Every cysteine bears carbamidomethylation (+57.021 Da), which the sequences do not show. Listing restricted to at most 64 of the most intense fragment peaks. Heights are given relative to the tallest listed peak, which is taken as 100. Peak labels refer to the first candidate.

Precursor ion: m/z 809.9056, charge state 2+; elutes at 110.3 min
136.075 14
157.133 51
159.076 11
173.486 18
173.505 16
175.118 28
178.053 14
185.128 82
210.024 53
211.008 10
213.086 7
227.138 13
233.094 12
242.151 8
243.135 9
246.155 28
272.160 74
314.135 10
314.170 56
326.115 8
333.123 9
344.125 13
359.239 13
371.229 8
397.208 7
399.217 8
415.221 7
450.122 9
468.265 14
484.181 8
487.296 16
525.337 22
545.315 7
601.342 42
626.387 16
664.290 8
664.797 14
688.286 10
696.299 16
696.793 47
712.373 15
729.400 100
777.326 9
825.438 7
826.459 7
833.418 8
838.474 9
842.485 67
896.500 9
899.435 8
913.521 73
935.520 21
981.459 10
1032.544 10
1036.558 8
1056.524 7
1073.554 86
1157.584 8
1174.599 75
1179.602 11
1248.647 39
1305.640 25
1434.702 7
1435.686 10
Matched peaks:
175.12,y1 +R
246.16,y2 +A
359.24,y3 +L
487.30,y4 +Q
601.34,y5 +N
729.40,y6 +Q
842.49,y7 +I
913.52,y8 +A
1073.55,y9 +C
1174.60,y10 +T
1305.64,y11 +M
185.13,b2 +AL
314.17,b3 +E
777.33,b7
712.37,y6-NH3
896.50,y8-NH3
1056.52,y9-NH3
1157.58,y10-NH3
688.29,b6-H2O
157.13,a2
233.09,int(MT)
242.15,int(IQ)
243.14,int(LE)
333.12,int(TCA)
Candidates:
- ALEMTCAIQNQLAR [99%]
Theoretical neutral mass: 1617.7967 Da
Error: -0.0 ppm
Explained intensity: 58%
Bond coverage: 12 of 13
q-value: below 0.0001
Measured neutral mass: 1617.797 Da
Residues whose order the peaks leave open: A1-L2

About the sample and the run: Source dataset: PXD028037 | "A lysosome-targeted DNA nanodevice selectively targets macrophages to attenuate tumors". The biological material was derived from Mus musculus. Proteins were subjected to digestion with trypsin. Acquisition: HCD on Orbitrap Fusion Lumos.